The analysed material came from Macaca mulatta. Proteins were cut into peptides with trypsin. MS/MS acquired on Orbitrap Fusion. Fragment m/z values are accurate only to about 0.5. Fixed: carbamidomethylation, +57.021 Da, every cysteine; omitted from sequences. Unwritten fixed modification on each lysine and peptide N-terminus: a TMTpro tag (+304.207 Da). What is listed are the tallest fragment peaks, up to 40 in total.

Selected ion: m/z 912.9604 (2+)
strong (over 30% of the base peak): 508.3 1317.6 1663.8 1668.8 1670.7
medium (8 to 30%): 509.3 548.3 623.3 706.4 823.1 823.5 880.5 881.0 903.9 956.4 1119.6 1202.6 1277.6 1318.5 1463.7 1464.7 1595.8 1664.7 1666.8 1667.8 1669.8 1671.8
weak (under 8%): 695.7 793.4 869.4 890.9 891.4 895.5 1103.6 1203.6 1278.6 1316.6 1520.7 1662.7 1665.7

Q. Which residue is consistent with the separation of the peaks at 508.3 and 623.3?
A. Gap: 115.0 | Match: aspartate (D) | Residue mass: 115.0

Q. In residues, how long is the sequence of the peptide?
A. Residue count: 14.

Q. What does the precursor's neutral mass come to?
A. M = (m/z − 1.00728) × 2 = 1823.906 Da.

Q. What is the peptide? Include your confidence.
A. GGEGTSYFVDFSVR
Match confidence: 99%
Not ruled out: -

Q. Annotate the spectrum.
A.
1317.6  b10
508.3  y4
1277.6  y11
1318.5  b10 M+1
548.3  b3
1202.6  b9
903.9  p-H2O(2+)
509.3  y4 M+1
1119.6  y9
1463.7  y13
623.3  y5
956.4  b7
706.4  b5
1103.6  b8
793.4  b6
1278.6  y11 M+1
869.4  y7

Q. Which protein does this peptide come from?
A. Histidine-rich glycoprotein (HRG, F6ZZL9), residues 188 to 201.

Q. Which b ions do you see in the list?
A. b3, b5, b6, b7, b8, b9 and b10.

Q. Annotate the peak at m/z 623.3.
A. It is y5 at m/z 623.3: the last 5 residues (DFSVR), charge 1+.